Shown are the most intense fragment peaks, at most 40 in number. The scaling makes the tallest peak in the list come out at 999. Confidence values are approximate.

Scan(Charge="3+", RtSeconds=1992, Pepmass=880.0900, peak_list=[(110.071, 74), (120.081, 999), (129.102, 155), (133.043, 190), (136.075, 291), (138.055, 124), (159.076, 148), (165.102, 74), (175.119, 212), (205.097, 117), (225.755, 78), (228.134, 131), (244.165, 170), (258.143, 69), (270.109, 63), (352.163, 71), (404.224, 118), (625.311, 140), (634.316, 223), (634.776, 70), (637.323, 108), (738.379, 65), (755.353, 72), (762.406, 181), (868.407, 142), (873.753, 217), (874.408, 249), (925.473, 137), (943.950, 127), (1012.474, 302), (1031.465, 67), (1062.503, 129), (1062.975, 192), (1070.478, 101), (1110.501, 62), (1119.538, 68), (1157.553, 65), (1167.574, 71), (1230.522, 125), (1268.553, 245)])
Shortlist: {"EGTINVHDVETQFNQYKTEAASR selected as M+1": "85%", "EGTIN(deam)VHDVETQFNQYKTEAASR": "5%"}
A deamidated peptide is hard to tell from a heavier isotope of the unmodified one.
PTMs: none
Calculated monoisotopic mass: 2636.2467 Da
Taxon: Homo sapiens
Order taken from the database: E1-V6, D8-F13, N14-Q15, T18-E19, A20-S22
Labelled peaks for the first candidate: 175.119 (y1 +R); 404.224 (y4 +AAS); 634.316 (y6 +TE); 762.406 (y7 +K); 925.473 (y8 +Y); 1167.574 (y10 +NQ); 943.950 (y16(2+)); 1012.474 (y17(2+) +H); 270.109 (b3-H2O); 159.076 (a2); 873.753 (prec-H2O(3+)); 228.134 (internal-IN); 352.163 (internal-VHD); 110.071 (imm. H); 120.081 (imm. F); 136.075 (imm. Y)

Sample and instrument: The sample originates from Homo sapiens. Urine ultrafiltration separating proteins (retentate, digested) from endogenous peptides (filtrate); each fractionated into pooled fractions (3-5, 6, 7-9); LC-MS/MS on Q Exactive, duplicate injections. Fragmentation was carried out by HCD.